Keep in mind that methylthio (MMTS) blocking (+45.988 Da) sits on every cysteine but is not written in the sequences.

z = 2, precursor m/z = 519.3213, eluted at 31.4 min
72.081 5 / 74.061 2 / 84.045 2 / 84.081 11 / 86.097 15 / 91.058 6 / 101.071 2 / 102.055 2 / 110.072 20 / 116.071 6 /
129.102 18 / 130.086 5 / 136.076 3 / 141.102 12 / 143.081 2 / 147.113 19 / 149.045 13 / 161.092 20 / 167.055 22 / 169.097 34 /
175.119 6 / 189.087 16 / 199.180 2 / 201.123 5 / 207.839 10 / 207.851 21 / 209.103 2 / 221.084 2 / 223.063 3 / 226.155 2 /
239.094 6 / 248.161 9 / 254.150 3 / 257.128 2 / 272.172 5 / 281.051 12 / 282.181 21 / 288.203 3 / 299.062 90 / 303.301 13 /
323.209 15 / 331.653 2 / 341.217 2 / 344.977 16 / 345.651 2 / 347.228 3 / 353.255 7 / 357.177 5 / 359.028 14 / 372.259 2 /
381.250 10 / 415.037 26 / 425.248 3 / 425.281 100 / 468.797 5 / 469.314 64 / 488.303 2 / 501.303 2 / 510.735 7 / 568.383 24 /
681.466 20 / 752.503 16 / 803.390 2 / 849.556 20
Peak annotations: y1 +K (147.113) | y3 +PK (372.259) | y4 +P (469.314) | y5 +V (568.383) | y6 +I (681.466) | y7 +A (752.503) | y8 +P (849.556) | y8++ (425.281) | y9++ +S (468.797) | b2 +TS (189.087) | b4 +PA (357.177) | y1-H2O (129.102) | y1-NH3 (130.086) | a1 (74.061) | a2 (161.092) | internal PA-CO (141.102) | internal PA (169.097) | internal PK (226.155) | internal PAI (282.181) | internal PPK (323.209) | internal PAIV (381.250) | imm V (72.081) | imm K-NH3 (84.081) | imm L/I (86.097)
Peptide call: TSPAIVPPKK, probability 0.99
Molecular formula: C48H84N12O13; Calculated mass: 1036.6281 Da; Precursor error: -0.0 ppm; Explained intensity: 56%; From protein: Probable helicase senataxin (Setx, A2AKX3); Position in protein: 1252-1261; Protein's organism: Mus musculus; Precursor neutral mass: 1036.628 Da; Residues the ladder does not order: P8-K9

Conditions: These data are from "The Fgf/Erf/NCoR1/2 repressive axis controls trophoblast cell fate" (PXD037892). organism=Mus musculus. Conditions of this sample: strain: TSGFP trophoblast stem cell line; material: trophoblast stem cells; genotype: Tbl1x-3xFlag overexpression; treatment: PD0325901; dose: 3 µM; extract: anti-FLAG co-immunoprecipitation of nuclear extract, on-bead digest; method: Q Exactive HF. The peptides come from proteins digested with trypsin. The experiment used HCD for fragmentation.